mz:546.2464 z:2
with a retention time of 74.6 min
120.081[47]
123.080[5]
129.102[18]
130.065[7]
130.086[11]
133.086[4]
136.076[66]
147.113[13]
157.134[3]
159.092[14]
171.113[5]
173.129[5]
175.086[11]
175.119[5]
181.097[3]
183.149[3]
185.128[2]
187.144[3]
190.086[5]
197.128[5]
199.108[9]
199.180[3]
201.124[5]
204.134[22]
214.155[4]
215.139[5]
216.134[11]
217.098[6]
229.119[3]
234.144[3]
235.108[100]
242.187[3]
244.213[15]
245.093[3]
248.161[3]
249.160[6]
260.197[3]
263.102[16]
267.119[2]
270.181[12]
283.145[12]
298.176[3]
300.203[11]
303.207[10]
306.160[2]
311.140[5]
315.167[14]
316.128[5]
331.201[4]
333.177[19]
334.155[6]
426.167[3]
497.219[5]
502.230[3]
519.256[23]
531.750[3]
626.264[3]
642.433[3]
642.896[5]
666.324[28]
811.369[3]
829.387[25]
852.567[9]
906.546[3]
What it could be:
1) DFYFWEGK 99%
Modified residues: none; Elemental formula: C55H66N10O14; Mass error: +2.1 ppm; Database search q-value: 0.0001; Taxon: Entamoeba histolytica; Order not fixed by the main ion series: D1-F2
Fragment annotation:
  147.113 y1
  204.134 y2
  333.177 y3
  519.256 y4
  666.324 y5
  829.387 y6
  263.102 b2
  426.167 b3
  129.102 y1-H2O
  130.086 y1-NH3
  315.167 y3-H2O
  502.230 y4-NH3
  811.369 y6-H2O
  245.093 b2-H2O
  235.108 a2
  283.145 internal-FY-CO
  306.160 internal-FW-CO
  311.140 internal-FY
  316.128 internal-WE
  334.155 internal-FW
  497.219 internal-YFW
  626.264 internal-YFWE
  120.081 immonium F
  136.076 immonium Y
  159.092 immonium W

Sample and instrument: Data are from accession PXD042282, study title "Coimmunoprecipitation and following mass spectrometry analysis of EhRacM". Sample organism: Entamoeba histolytica HM-1:IMSS. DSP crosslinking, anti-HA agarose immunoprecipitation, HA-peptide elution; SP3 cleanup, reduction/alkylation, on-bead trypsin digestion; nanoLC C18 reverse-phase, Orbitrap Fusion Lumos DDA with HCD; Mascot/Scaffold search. Sample conditions: strain: HM-1:IMSS; material: trophozoites; genotype: HA-EhRacM overexpression; treatment: DSP crosslinking; medium: BIS medium; extract: anti-HA co-immunoprecipitation eluate. Protease for the digest: trypsin. MS instrument: Orbitrap Fusion Lumos.